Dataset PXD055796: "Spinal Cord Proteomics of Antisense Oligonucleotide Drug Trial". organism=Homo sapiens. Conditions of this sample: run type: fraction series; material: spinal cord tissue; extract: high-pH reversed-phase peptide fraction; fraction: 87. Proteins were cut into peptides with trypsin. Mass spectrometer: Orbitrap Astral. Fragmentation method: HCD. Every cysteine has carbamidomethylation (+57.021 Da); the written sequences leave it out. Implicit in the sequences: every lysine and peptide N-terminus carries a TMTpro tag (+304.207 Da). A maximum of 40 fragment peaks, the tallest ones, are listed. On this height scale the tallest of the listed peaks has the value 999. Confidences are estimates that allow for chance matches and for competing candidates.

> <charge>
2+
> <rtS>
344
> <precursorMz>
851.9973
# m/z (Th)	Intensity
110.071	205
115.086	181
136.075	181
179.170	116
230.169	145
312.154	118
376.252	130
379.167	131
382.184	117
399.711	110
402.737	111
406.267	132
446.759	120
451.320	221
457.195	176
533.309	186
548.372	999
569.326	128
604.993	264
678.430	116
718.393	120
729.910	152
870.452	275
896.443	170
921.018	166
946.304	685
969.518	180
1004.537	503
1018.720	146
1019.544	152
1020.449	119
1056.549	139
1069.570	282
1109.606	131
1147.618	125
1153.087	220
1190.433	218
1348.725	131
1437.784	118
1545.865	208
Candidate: TYTAEVSVPK
Estimated confidence: 0.99
Modifications: only the fixed ones; Precursor mass error: +0.1 ppm; Backbone bonds with an ion: 7 of 9; Protein: Leukotriene A-4 hydrolase (LTA4H, P09960); Taxon: Homo sapiens; Specificity: one end was not made by the enzyme
Peak assignments:
ion	m/z
y(2)+	548.372
b(5)+	870.452
y(1)+	451.320
imm(Y)	136.075
b(6)+	969.518
b(7)+	1056.549
b(1)+	406.267
b(2)+	569.326